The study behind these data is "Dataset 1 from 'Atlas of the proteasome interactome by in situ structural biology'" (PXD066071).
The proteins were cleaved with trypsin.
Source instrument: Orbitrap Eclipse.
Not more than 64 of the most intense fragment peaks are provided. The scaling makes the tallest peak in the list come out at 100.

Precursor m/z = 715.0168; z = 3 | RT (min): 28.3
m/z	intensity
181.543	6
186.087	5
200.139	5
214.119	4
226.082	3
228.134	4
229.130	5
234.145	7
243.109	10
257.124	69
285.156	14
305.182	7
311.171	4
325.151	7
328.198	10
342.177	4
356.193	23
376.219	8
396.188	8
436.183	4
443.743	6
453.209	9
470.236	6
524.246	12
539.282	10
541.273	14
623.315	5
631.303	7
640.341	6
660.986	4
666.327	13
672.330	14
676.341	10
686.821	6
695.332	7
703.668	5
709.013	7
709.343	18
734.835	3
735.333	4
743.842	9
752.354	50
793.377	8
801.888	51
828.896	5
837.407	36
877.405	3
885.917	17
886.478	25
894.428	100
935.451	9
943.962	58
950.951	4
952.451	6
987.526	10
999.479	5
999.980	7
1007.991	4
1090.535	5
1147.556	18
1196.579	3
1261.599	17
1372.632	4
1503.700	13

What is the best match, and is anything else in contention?
GAQVNAVNQNGCTPLHYAASK [99%]

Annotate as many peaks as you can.
y2 234.145 | y3 305.182 | y4 376.219 | y5 539.282 | y6 676.341 | y8 886.478 | y8^2+ 443.743 | y9 987.526 | y10 1090.535 | y11 1147.556 | y12 1261.599 | y12^2+ 631.303 | y13^2+ 695.332 | y14 1503.700 | y14^2+ 752.354 | y15^2+ 801.888 | y16^2+ 837.407 | y17^2+ 894.428 | y18^2+ 943.962 | y19^2+ 1007.991 | y19^3+ 672.330 | b3 257.124 | b4 356.193 | b5 470.236 | b6 541.273 | b7 640.341 | y13-17 1372.632 | y13-17^2+ 686.821 | y14-17^2+ 743.842 | y15-17^2+ 793.377 | y16-17^2+ 828.896 | y17-17^2+ 885.917 | y18-17^2+ 935.451 | y19-17^2+ 999.479 | b5-17 453.209 | b6-17 524.246 | b7-17 623.315 | a3 229.130 | a4 328.198 | p-18^3+ 709.013 | p-17^3+ 709.343 | int NA 186.087 | int QV-28 200.139 | int VN 214.119 | int QV 228.134 | int NQ 243.109 | int VNA 285.156 | int QVN 342.177 | y19-17^2+ M+1 999.980